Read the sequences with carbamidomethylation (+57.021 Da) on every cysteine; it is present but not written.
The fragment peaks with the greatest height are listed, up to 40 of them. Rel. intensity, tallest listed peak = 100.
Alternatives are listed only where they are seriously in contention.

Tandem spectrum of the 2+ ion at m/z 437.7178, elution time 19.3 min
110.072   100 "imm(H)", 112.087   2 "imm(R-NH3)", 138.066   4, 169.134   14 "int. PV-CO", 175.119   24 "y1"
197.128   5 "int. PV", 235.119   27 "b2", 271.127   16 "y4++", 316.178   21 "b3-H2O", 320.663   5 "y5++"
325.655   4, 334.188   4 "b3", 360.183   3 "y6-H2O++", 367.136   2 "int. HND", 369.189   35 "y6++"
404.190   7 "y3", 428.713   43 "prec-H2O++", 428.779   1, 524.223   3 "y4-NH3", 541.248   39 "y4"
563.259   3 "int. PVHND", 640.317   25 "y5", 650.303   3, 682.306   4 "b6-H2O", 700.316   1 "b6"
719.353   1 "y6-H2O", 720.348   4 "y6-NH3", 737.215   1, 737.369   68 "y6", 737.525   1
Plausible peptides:
1) HPVHNDR - 0.99
PTMs: none
Formula: C36H55N15O11
Intensity explained: 97%
Bond coverage: 5 of 6
From protein: G protein-coupled receptor 107 (GPR107, A0A8V1AJ53)
Residues: 198-204
Protein's organism: Gallus gallus
Observed mass: 873.421 Da
Stretches of unproven order: N5-D6

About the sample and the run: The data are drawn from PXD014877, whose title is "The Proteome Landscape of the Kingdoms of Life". Recorded for this sample: organism: Gallus gallus; fraction: high-pH fraction 7. Digestion of the proteins employed trypsin. Fragmentation was carried out by HCD, with Q Exactive as the instrument.